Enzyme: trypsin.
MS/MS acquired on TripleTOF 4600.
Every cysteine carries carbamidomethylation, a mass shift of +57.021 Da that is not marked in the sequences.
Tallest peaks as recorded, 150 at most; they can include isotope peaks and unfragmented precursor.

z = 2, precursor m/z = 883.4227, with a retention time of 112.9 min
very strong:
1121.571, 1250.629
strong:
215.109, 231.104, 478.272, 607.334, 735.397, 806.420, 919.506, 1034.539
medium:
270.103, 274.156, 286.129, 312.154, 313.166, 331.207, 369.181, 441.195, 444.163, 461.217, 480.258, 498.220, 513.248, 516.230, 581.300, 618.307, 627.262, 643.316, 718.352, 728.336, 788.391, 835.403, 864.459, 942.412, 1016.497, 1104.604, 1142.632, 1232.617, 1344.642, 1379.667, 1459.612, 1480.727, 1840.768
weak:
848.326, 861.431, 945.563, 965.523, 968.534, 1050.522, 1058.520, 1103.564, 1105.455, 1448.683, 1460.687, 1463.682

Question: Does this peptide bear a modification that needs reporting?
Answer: Negative.

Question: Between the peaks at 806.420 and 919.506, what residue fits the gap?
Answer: Gap: 113.086 | Match: leucine or isoleucine (L/I) | Residue mass: 113.084

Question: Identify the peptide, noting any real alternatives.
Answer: VDATEESDLAQEFGVR (99%)

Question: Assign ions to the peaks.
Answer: {"1121.57": "y10+", "1250.63": "y11+", "806.42": "y7+", "919.51": "y8+", "1034.54": "y9+", "735.40": "y6+", "478.27": "y4+", "607.33": "y5+", "1480.73": "y13+", "1232.62": "y11-H2O+", "1016.50": "y9-H2O+", "331.21": "y3+", "1379.67": "y12+", "516.23": "b5+", "627.26": "b6-H2O+", "718.35": "y6-NH3+", "788.39": "y7-H2O+", "369.18": "b4-H2O+", "498.22": "b5-H2O+", "942.41": "b9-H2O+", "1103.56": "y10-H2O+", "1463.68": "y13-NH3+"}